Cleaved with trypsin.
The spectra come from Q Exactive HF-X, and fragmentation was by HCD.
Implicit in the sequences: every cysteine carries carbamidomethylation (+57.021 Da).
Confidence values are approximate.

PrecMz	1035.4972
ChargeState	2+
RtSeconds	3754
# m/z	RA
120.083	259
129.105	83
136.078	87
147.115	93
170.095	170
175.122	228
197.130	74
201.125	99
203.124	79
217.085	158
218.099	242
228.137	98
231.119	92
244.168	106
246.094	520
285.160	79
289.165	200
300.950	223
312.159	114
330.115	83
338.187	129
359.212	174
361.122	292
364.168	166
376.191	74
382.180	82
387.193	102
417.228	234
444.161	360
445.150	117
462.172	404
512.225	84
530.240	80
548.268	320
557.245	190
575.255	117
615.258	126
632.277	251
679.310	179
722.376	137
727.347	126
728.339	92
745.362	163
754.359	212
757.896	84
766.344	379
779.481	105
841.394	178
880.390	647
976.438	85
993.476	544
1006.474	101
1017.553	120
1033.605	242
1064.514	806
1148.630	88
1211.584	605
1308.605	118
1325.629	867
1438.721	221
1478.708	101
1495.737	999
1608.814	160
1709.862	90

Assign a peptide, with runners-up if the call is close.
NMDTLGLNFALNSMMQNR (near certain)

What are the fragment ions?
imm. F	120.083
y1+	175.122
internal DT	217.085
a2+	218.099
internal LN	228.137
b2+	246.094
internal GLN	285.160
y2+	289.165
b3+	361.122
internal DTLG	387.193
y3+	417.228
b4-H2O+	444.161
b4-NH3+	445.150
b4+	462.172
y4+	548.268
b5-H2O+	557.245
b5+	575.255
b6-NH3+	615.258
b6+	632.277
y5+	679.310
b7-H2O+	727.347
b7-NH3+	728.339
b7+	745.362
y6+	766.344
b8-H2O+	841.394
y7+	880.390
y8-NH3+	976.438
y8+	993.476
b9+	1006.474
y9+	1064.514
y10+	1211.584
y11-NH3+	1308.605
y11+	1325.629
y12+	1438.721
y13-NH3+	1478.708
y13+	1495.737
y14+	1608.814
y15+	1709.862

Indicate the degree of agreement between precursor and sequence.
Computed m/z 1035.4819, giving +14.8 ppm error.